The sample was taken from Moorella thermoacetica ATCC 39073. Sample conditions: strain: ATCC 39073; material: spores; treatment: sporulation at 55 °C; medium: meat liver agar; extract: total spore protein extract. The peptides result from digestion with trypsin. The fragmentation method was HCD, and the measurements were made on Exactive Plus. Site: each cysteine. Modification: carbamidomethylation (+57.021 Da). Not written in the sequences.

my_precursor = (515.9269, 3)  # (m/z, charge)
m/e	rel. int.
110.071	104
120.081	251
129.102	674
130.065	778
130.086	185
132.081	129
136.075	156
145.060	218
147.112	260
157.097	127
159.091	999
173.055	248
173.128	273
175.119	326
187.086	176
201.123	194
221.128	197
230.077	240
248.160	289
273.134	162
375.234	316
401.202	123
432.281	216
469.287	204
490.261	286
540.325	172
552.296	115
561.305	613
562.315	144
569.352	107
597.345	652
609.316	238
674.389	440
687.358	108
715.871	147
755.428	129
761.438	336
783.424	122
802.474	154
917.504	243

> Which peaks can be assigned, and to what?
[(129.102, "int(GV-CO)"), (145.060, "a2"), (157.097, "int(GV)"), (159.091, "immonium W"), (173.055, "b2"), (173.128, "int(TV-CO)"), (175.119, "y1"), (201.123, "int(TV)"), (230.077, "b3"), (375.234, "y3"), (401.202, "int(LADT)"), (490.261, "y4"), (552.296, "y9++"), (609.316, "y10++"), (687.358, "y12++"), (715.871, "y13++"), (802.474, "y7"), (917.504, "y8")]

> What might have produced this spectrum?
DGGVNWDKLADTVR, 0.99
Probably co-isolated: NRVVAGWSLEALTK, charge 3, m/z 515.29; its peaks: y1 147.112, y2 248.160, y4 432.281, b4 469.287, b5 540.325, b6 597.345, y7 761.438, b7 783.424